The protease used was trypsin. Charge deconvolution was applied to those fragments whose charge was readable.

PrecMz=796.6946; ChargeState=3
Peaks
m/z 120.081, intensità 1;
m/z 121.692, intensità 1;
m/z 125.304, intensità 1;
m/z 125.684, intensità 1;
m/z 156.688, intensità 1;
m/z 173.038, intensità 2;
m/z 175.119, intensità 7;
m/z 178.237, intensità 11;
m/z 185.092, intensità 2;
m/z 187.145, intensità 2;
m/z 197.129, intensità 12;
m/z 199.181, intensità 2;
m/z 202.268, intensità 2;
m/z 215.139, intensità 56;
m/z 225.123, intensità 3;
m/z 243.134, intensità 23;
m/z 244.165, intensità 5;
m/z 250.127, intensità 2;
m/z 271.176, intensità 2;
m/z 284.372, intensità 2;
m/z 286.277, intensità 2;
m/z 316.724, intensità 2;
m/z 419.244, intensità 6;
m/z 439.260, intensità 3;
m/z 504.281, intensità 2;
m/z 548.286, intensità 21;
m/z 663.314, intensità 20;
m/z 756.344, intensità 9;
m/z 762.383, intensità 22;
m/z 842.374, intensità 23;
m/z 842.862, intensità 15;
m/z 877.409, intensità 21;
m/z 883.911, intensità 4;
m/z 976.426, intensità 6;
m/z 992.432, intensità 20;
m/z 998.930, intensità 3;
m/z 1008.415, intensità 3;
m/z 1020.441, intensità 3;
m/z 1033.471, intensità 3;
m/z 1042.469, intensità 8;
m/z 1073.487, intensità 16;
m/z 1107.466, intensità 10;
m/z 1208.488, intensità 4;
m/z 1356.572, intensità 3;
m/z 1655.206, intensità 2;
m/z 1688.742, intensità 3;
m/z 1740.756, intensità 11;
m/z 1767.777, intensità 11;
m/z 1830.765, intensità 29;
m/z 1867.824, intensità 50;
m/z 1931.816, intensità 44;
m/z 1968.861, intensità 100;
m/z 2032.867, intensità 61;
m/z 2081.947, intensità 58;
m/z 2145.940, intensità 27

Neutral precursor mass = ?
(m/z − 1.00728) × 3 = 2387.062 Da.

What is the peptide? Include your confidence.
- ELLTTM[Oxidation]GDRFTDDDVDEMLR (confidence 99%)

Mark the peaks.
120.081  immonium F
175.119  y1
215.139  a2
225.123  b2-18
243.134  b2
271.176  y2-17
419.244  y3
439.260  b4-18
548.286  y4
663.314  y5
756.344  b13^2+
762.383  b7
842.374  y14^2+
877.409  b8
976.426  b17-18^2+
992.432  y8
1008.415  y17-17^2+
1073.487  y18^2+
1107.466  y9
1830.765  y15
1867.824  y16-64
1931.816  y16
1968.861  y17-64
2032.867  y17
2081.947  y18-64
2145.940  y18

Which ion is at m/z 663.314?
m/z 663.314 is y5: the last 5 residues (DEMLR), charge 1+.

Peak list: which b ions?
b2, b7, b8 and b13.

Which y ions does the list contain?
y1, y3, y4, y5, y8, y9, y14, y15, y16, y17 and y18.